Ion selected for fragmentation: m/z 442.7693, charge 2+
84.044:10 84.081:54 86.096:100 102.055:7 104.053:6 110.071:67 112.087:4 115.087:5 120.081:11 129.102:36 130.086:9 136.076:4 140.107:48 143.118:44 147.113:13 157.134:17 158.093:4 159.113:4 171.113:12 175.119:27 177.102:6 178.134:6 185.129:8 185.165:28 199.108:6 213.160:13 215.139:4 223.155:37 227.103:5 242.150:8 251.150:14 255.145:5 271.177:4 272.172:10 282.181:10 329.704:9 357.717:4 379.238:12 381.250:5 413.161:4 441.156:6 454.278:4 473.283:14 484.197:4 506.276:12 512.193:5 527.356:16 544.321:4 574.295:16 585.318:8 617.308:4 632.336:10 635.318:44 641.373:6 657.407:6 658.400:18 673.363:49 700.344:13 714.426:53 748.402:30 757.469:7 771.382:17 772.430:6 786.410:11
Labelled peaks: 175.119 (y1 +R); 473.283 (y3 +K[Propionyl]N); 544.321 (y4 +A); 714.426 (y6 +AV); 357.717 (y6²⁺); 171.113 (b2 +AV); 242.150 (b3 +A); 158.093 (y1-NH3); 143.118 (a2); 112.087 (imm R-NH3)
First choice: AVAVAK[Propionyl]NR
Match probability: 90%
Also possible: n/a
Chemical formula: C38H69N13O11 | Calculated mass: 883.5240 Da | Mass error: +0.1 ppm | Share of listed intensity explained: 17% | Backbone bonds with an ion: 5 of 7 | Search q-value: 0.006 | Order not fixed by the main ion series: A1-V2, K6-N7

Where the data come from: Organisms in this study: Escherichia coli and Homo sapiens. Sample conditions: strain: A549; material: cells; treatment: 4% formaldehyde fixation; dose: 1 mM labeling reagent; time: 30 min labeling; medium: Ham's F-12K with 10% FBS. Digestion of the proteins employed trypsin. Spectra were recorded on Orbitrap Eclipse using HCD fragmentation.